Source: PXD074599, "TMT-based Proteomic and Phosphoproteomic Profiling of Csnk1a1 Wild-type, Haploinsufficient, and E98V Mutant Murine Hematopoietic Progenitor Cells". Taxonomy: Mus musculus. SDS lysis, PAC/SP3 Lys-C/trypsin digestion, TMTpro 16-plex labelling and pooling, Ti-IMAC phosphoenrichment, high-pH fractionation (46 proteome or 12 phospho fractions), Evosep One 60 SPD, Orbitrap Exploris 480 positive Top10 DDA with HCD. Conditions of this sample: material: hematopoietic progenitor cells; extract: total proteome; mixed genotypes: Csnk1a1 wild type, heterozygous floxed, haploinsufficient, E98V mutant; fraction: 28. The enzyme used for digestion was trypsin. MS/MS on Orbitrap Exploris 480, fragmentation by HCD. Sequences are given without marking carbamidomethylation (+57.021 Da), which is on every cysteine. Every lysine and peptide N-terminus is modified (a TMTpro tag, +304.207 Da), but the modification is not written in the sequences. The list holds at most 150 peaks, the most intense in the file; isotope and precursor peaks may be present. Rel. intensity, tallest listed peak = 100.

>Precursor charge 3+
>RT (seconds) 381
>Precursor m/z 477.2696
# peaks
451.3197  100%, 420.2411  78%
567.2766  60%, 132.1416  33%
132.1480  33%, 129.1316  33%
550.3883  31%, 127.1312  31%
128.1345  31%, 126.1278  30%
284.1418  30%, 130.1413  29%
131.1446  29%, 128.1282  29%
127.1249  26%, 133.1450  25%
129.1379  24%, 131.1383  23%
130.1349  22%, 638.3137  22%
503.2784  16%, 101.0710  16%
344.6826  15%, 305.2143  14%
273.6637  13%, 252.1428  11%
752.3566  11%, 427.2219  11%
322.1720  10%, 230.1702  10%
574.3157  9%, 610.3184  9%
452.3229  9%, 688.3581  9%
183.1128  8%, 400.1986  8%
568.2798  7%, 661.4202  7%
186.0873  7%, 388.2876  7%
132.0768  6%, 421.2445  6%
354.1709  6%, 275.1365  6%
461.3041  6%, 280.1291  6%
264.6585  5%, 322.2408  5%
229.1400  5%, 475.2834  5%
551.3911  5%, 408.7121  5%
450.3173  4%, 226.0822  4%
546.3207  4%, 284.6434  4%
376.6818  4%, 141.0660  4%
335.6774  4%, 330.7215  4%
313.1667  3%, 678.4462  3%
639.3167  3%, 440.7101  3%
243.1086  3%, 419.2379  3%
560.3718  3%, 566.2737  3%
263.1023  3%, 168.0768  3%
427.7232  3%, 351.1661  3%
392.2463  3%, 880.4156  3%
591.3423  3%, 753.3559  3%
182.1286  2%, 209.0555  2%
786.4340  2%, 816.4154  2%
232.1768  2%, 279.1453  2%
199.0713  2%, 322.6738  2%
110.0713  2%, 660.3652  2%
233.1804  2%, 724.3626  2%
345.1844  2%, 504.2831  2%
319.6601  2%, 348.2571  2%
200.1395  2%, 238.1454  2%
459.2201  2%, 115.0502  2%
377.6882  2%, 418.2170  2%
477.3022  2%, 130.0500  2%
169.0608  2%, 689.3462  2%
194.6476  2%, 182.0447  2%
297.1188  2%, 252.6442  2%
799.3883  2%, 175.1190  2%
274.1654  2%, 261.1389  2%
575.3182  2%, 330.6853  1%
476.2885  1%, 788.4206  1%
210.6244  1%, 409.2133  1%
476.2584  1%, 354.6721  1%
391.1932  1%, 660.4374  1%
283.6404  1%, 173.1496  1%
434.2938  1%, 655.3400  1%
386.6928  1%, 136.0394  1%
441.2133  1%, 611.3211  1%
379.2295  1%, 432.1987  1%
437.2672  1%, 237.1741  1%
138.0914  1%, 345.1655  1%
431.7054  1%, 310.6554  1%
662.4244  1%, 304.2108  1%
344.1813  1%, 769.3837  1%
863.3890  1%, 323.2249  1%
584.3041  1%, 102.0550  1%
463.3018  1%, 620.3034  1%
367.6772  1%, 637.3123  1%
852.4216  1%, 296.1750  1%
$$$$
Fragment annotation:
- immonium Q, 101.07
- tag reporter, 126.13
- tag reporter, 127.12
- tag reporter, 127.13
- tag reporter, 128.13
- tag reporter, 128.13
- tag reporter, 129.13
- tag reporter, 129.14
- tag reporter, 130.13
- tag reporter, 130.14
- tag reporter, 131.14
- tag reporter, 131.14
- tag reporter, 132.14
- tag reporter, 132.15
- tag reporter, 133.15
- internal AN, 186.09
- internal NQ, 243.11
- cleaved tag, 305.21
- a1, 392.25
- b1, 420.24
- b1+i, 421.24
- y1-NH3, 434.29
- y1, 451.32
- y1+i, 452.32
- b2-CH4SO, 503.28
- b2-CH4SO+i, 504.28
- y2, 550.39
- y2+i, 551.39
- b2, 567.28
- b2+i, 568.28
- b3-CH4SO, 574.32
- b3-CH4SO+i, 575.32
- a3, 610.32
- a3+i, 611.32
- b3-H2O, 620.30
- b3, 638.31
- b3+i, 639.32
- y3-H2O, 660.44
- y3-NH3, 661.42
- y3-NH3+i, 662.42
- y3, 678.45
- b4-CH4SO, 688.36
- a4, 724.36
- b4, 752.36
- b4+i, 753.36
- b5-CH4SO, 816.42
- a5, 852.42
- b5-NH3, 863.39
- b5, 880.42
Peptide call: DM(ox)ANQVK [99%]
Calculated mass: 1428.7892 Da
Bonds covered: 6 of 6
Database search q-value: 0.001
Protein: Parkinson disease protein 7 homolog (Park7, Q99LX0)
Protein positions: 176-182